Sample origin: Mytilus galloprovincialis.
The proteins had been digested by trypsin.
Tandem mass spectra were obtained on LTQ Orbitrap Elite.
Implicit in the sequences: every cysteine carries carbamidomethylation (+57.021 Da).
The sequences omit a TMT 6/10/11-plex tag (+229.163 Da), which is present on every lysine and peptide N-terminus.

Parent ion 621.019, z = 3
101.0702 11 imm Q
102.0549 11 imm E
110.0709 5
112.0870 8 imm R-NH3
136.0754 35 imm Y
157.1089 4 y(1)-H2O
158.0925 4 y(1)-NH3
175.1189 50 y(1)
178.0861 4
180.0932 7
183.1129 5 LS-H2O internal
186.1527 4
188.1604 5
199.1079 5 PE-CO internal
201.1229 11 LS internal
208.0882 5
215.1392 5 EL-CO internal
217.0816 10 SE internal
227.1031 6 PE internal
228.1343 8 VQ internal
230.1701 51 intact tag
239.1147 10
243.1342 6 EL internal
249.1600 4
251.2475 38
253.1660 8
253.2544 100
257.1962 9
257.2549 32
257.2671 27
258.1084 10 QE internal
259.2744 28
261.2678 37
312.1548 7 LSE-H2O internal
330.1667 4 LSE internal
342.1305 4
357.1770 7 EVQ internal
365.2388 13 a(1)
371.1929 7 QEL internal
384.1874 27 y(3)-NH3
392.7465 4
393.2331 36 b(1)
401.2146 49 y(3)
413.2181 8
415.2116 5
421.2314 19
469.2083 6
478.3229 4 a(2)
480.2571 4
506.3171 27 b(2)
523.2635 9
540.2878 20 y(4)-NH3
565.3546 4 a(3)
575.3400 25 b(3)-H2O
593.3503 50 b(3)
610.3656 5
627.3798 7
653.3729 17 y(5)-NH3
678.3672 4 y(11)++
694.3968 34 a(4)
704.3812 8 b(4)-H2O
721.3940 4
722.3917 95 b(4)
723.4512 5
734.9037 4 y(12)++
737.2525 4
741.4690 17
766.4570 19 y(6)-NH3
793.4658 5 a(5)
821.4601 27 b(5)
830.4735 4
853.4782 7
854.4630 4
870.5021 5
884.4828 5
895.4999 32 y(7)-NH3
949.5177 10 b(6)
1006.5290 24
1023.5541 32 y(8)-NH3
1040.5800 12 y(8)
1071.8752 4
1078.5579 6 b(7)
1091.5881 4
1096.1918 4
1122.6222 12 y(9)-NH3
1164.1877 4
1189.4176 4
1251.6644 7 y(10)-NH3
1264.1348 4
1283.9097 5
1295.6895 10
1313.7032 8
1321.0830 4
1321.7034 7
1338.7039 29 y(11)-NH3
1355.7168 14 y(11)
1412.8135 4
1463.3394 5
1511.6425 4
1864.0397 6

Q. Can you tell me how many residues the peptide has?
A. 13 residues.

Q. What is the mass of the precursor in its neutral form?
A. Taking the proton mass 1.00728 off the m/z and then multiplying by 3 gives 1860.035 Da.

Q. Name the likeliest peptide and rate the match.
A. YLSEVQELIRPER [near certain]

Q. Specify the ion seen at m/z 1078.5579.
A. You are looking at b(7) at m/z 1078.5579, which corresponds to the first 7 residues (YLSEVQE), charge 1+.

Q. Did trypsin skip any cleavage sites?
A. No site was missed.

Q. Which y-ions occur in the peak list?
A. y1, y3, y8, y11 and y12.